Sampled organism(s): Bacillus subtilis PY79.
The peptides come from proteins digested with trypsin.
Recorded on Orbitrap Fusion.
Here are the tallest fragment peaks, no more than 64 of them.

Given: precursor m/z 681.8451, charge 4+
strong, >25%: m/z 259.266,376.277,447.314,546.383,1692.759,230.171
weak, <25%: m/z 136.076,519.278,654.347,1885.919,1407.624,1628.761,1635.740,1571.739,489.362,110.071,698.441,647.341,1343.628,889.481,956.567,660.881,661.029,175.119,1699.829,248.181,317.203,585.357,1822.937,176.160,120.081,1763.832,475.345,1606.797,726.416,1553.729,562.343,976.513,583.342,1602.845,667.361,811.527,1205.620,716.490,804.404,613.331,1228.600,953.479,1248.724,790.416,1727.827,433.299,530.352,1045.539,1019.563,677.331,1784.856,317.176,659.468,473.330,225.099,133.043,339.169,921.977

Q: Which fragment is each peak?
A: 376.277 = y_1; 447.314 = y_2; 546.383 = y_3; 659.468 = y_4; 716.490 = y_5; 677.331 = b_3; 339.169 = b_3 2+; 790.416 = b_4; 953.479 = b_5; 1407.624 = b_9; 1635.740 = b_11; 1692.759 = b_12; 613.331 = b_3-CH4SO; 726.416 = b_4-CH4SO; 889.481 = b_5-CH4SO; 976.513 = b_6-CH4SO; 1228.600 = b_8-CH4SO; 1343.628 = b_9-CH4SO; 1571.739 = b_11-CH4SO; 1628.761 = b_12-CH4SO; 1727.827 = b_13-CH4SO; 1784.856 = b_14-CH4SO; 110.071 = H immonium; 133.043 = C(cam) immonium; 136.076 = Y immonium; 230.171 = intact tag

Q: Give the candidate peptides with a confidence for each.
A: (tmt)-M(ox)YHLYSHN(deam)DLDGVGC(cam)GIVAK(tmt) (95%)

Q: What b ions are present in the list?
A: b3, b4, b5, b9, b11 and b12.

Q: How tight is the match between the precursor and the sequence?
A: The m/z calculates to 681.8436, so the error is +2.2 ppm.